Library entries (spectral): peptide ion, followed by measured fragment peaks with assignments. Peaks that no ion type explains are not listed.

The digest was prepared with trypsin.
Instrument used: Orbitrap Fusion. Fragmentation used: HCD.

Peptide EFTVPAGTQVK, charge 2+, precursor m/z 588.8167
1. Peak: 900.5109, Intensity: 0.083 y9
2. Peak: 799.4639, Intensity: 0.058 y8
3. Peak: 700.3969, Intensity: 1.000 y7
4. Peak: 682.3865, Intensity: 0.045 y7-H2O
5. Peak: 603.3438, Intensity: 0.035 y6
6. Peak: 554.2914, Intensity: 0.071 PAGTQV internal
7. Peak: 532.3080, Intensity: 0.038 y5
8. Peak: 459.2225, Intensity: 0.074 b4-H2O
9. Peak: 455.2240, Intensity: 0.042 PAGTQ internal
10. Peak: 378.1649, Intensity: 0.151 b3
11. Peak: 374.2393, Intensity: 0.032 y3
12. Peak: 360.1545, Intensity: 0.369 b3-H2O
13. Peak: 350.7020, Intensity: 0.174 y7 2+
14. Peak: 277.1176, Intensity: 0.107 b2
15. Peak: 259.1071, Intensity: 0.111 b2-H2O
16. Peak: 249.1227, Intensity: 0.258 a2
17. Peak: 228.1332, Intensity: 0.019 QV internal
18. Peak: 201.1228, Intensity: 0.049 TV internal
19. Peak: 183.1122, Intensity: 0.023 TV-H2O internal
20. Peak: 173.1279, Intensity: 0.068 TV-CO internal
21. Peak: 169.0966, Intensity: 0.022 PA internal
22. Peak: 147.1122, Intensity: 0.049 y1
23. Peak: 130.0859, Intensity: 0.030 y1-NH3
24. Peak: 129.1020, Intensity: 0.081 y1-H2O
25. Peak: 120.0804, Intensity: 0.082 Imm-F
Assignment confidence: confident

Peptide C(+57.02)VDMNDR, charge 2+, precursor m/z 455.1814
1. Peak: 749.3231, Intensity: 0.118 y6
2. Peak: 650.2549, Intensity: 0.958 y5
3. Peak: 535.2285, Intensity: 0.282 y4
4. Peak: 446.1749, Intensity: 0.054 parent-H2O 2+
5. Peak: 404.1887, Intensity: 0.107 y3
6. Peak: 387.1619, Intensity: 0.046 y3-NH3
7. Peak: 375.1333, Intensity: 0.059 b3
8. Peak: 290.1458, Intensity: 0.047 y2
9. Peak: 273.1193, Intensity: 0.039 y2-NH3
10. Peak: 260.1061, Intensity: 0.090 b2
11. Peak: 232.1111, Intensity: 1.000 a2
12. Peak: 175.1186, Intensity: 0.393 y1
13. Peak: 158.0921, Intensity: 0.045 y1-NH3
14. Peak: 133.0428, Intensity: 0.197 a1
Assignment confidence: confident

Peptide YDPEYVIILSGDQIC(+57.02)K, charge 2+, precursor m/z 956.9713
1. Peak: 1408.7483, Intensity: 0.217 y12
2. Peak: 1245.6869, Intensity: 0.582 y11
3. Peak: 1146.6147, Intensity: 1.000 y10
4. Peak: 1033.5315, Intensity: 0.912 y9
5. Peak: 920.4483, Intensity: 0.708 y8
6. Peak: 807.3644, Intensity: 0.966 y7
7. Peak: 767.3224, Intensity: 0.342 b6
8. Peak: 720.3340, Intensity: 0.381 y6
9. Peak: 715.4048, Intensity: 0.195 PEYVII internal
10. Peak: 668.2550, Intensity: 0.292 b5
11. Peak: 602.3177, Intensity: 0.371 PEYVI internal
12. Peak: 548.2849, Intensity: 0.168 y4
13. Peak: 505.1930, Intensity: 0.172 b4
14. Peak: 489.2341, Intensity: 0.745 PEYV internal
15. Peak: 420.2273, Intensity: 0.186 y3
16. Peak: 390.1657, Intensity: 0.926 PEY internal
17. Peak: 307.1429, Intensity: 0.474 y2
Assignment confidence: confident

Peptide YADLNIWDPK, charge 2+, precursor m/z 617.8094
1. Peak: 1000.5101, Intensity: 0.128 y8
2. Peak: 772.3972, Intensity: 0.076 y6
3. Peak: 545.2712, Intensity: 0.085 y4
4. Peak: 350.1341, Intensity: 0.155 b3
5. Peak: 244.1651, Intensity: 0.559 y2
6. Peak: 235.1071, Intensity: 0.225 b2
7. Peak: 207.1124, Intensity: 0.414 a2
8. Peak: 159.0913, Intensity: 0.235 Imm-W
9. Peak: 147.1124, Intensity: 0.300 y1
10. Peak: 136.0754, Intensity: 1.000 Imm-Y
11. Peak: 130.0860, Intensity: 0.159 y1-NH3
12. Peak: 129.1020, Intensity: 0.377 y1-H2O
Assignment confidence: confident